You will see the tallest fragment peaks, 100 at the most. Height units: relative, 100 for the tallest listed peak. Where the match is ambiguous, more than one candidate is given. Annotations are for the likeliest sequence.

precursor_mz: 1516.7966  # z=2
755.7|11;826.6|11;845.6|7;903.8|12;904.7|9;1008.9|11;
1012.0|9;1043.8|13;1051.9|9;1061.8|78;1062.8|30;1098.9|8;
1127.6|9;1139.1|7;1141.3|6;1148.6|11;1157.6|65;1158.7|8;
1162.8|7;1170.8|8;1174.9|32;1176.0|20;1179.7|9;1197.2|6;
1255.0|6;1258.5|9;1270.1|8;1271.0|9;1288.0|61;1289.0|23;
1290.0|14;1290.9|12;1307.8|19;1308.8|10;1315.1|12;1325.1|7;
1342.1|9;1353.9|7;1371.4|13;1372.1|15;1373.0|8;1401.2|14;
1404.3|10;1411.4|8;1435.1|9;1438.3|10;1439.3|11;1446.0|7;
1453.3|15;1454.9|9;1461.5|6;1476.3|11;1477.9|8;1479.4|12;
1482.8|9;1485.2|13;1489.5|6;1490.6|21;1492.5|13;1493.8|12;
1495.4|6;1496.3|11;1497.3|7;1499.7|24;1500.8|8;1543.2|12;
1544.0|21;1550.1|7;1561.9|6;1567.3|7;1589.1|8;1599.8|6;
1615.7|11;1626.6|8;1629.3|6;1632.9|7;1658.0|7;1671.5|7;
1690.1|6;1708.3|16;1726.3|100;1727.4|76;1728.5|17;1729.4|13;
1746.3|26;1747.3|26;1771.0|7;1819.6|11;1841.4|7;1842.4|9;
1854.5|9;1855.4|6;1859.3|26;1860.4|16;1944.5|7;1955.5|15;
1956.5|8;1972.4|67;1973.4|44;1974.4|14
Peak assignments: y(11) 1061.8 | y(12) +I 1174.9 | y(13) +L 1288.0 | y(14) +I 1401.2 | y(16) +DL 1629.3 | y(17) +P 1726.3 | y(18) +K 1854.5 | y(23)++ 1157.6 | y(25)++ +SD 1258.5 | y(26)++ +L 1315.1 | b(10) 1008.9 | b(12) +GN 1179.7 | b(13) +K 1307.8 | b(16) +PDL 1632.9 | b(17) +I 1746.3 | b(18) +L 1859.3 | b(19) +I 1972.4 | y(11)-H2O 1043.8 | y(13)-NH3 1271.0 | y(15)-H2O 1496.3 | y(17)-H2O 1708.3 | b(12)-NH3 1162.8 | y(9) or b(9)-H2O 903.8 | y(11) M+1 1062.8 | y(12) M+1 1176.0 | y(13) M+1 1289.0 | b(13) M+1 1308.8 | y(15)-H2O M+1 1497.3 | y(17) M+1 1727.4 | b(17) M+1 1747.3 | y(18) M+1 1855.4 | b(18) M+1 1860.4 | b(19) M+1 1973.4
Candidate peptides:
1. GAYILSDNSSGNKPDLILIGTGSEVEIAAK [90%]
Molecular formula: C132H218N34O47; Theoretical neutral mass: 3031.5714 Da; Mass error: +2.4 ppm; Order not fixed by the main ion series: G1-I4, S6-D7, N8-S10, G11-N12, D15-L16, G20-K30

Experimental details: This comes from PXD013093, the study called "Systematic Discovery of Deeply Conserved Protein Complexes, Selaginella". Sample species: Selaginella moellendorffii. The sample: run type: fraction series; material: green tissue; extract: native protein extract, size exclusion chromatography; fraction: SEC fraction 23. enzyme=trypsin. Mass spectrometer: Orbitrap Fusion Lumos. The fragment scans are low resolution (about ±0.5 m/z).